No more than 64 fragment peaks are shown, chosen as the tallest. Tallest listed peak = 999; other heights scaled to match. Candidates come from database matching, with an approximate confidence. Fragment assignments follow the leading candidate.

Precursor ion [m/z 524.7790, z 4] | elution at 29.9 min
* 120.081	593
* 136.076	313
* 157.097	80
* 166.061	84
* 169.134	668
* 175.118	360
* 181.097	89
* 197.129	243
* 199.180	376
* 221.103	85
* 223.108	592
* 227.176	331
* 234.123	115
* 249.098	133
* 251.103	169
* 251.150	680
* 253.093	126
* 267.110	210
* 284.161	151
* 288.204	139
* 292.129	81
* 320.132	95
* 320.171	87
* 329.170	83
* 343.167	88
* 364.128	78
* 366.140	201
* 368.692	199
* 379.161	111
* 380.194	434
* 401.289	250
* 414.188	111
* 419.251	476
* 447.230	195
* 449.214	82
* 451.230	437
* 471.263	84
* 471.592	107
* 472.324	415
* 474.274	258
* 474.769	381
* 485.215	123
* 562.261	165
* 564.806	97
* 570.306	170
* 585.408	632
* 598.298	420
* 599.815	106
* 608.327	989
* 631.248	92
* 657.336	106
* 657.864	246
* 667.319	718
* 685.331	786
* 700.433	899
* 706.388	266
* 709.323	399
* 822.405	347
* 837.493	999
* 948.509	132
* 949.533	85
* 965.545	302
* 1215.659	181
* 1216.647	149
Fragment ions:
m/z 175.118: y1
m/z 288.204: y2
m/z 401.289: y3
m/z 472.324: y4
m/z 585.408: y5
m/z 700.433: y6
m/z 837.493: y7
m/z 419.251: y7 2+
m/z 965.545: y8
m/z 564.806: y9 2+
m/z 1215.659: y10
m/z 608.327: y10 2+
m/z 657.864: y11 2+
m/z 706.388: y12 2+
m/z 471.263: y12 3+
m/z 251.150: b2
m/z 380.194: b3
m/z 451.230: b4
m/z 598.298: b5
m/z 685.331: b6
m/z 343.167: b6 2+
m/z 474.274: y8-H2O 2+
m/z 474.769: y8-NH3 2+
m/z 599.815: y10-NH3 2+
m/z 667.319: b6-H2O
m/z 570.306: a5
m/z 657.336: a6
m/z 169.134: int. PV-CO
m/z 197.129: int. PV
m/z 199.180: int. LL-CO
m/z 223.108: int. SY-CO
m/z 227.176: int. LL
m/z 249.098: int. HE-H2O
m/z 251.103: int. SY
m/z 253.093: int. HD
m/z 267.110: int. HE
m/z 284.161: int. SPV
m/z 292.129: int. YQ
m/z 379.161: int. SYQ
m/z 485.215: int. HEAF
m/z 120.081: immonium F
m/z 136.076: immonium Y
Match: LHEAFSPVSYQHDLALLR
Assignment confidence: confident
Not ruled out: -
Calculated monoisotopic mass: 2095.0851 Da
Precursor error: +0.9 ppm
Explained intensity: 83%
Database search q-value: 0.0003
Source protein: Coagulation factor XII (F12, P00748)
Location: 449-466
Taxon: Homo sapiens

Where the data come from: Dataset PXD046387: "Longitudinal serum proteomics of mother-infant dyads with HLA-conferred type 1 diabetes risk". Taxon: Homo sapiens. Sample details: material: cord blood serum; clinical group: HLA-conferred type 1 diabetes risk; time: birth. Digestion: trypsin. Spectra were acquired by HCD fragmentation; the instrument was Q Exactive HF.